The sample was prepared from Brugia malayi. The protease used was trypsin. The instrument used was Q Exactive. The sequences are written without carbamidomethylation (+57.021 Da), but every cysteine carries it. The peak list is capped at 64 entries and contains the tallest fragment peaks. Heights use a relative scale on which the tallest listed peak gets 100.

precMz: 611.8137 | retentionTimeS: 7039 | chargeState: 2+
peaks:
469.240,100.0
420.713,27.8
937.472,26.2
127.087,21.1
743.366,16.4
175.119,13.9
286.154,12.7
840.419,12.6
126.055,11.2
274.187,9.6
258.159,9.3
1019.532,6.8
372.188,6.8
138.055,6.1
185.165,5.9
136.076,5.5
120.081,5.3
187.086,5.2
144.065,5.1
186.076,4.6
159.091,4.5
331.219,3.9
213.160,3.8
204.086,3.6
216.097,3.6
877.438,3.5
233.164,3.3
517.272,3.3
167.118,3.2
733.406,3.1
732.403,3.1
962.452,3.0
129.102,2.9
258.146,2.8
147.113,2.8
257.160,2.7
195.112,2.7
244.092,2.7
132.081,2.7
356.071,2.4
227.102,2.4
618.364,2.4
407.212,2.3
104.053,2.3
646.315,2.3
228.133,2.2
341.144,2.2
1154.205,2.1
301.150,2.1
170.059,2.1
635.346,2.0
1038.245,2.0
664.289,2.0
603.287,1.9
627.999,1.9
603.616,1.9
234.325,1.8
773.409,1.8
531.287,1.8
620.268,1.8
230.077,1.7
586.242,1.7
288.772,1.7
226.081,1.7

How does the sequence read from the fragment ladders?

Neutral precursor mass: 1221.613 Da, from m/z 611.8137 at charge 2+.

y series, reading in from the C-terminus, initial value water plus a proton (19.018):
y1 175.119: +156.101 = R
y2 274.187: +99.068 = V
y4 517.272: +243.085 = a gap (could be D + Q, or E + N, or G + W, in either order)
y5 646.315: +129.043 = E
y6 743.366: +97.051 = P
y7 840.419: +97.053 = P
y8 937.472: +97.053 = P
Difference between MH+ and the last y ion: 285.15 = a gap (could be E + R, or V + W, in either order)

Putting the steps together: (285.15 Da)PPPE(243.085 Da)VR. This is not a full sequence.

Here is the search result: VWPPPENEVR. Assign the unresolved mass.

Gap 285.15 -> VW (285.148)
Gap 243.085 -> NE (243.086)
The peptide's calculated mass is 1221.614 Da.

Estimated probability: 99%
Interpreted peaks: [(469.240, "y(8)++"), (420.713, "y(7)++"), (937.472, "y(8)"), (743.366, "y(6)"), (175.119, "y(1)"), (286.154, "b(2)"), (840.419, "y(7)"), (274.187, "y(2)"), (258.159, "a(2)"), (372.188, "y(6)++"), (159.091, "imm. W"), (216.097, "internal-EN-CO"), (517.272, "y(4)"), (167.118, "internal-PP-CO"), (257.160, "y(2)-NH3"), (195.112, "internal-PP"), (244.092, "internal-EN"), (227.102, "internal-PE"), (646.315, "y(5)"), (341.144, "internal-PEN"), (664.289, "internal-PPPENE"), (226.081, "internal-EN-H2O")]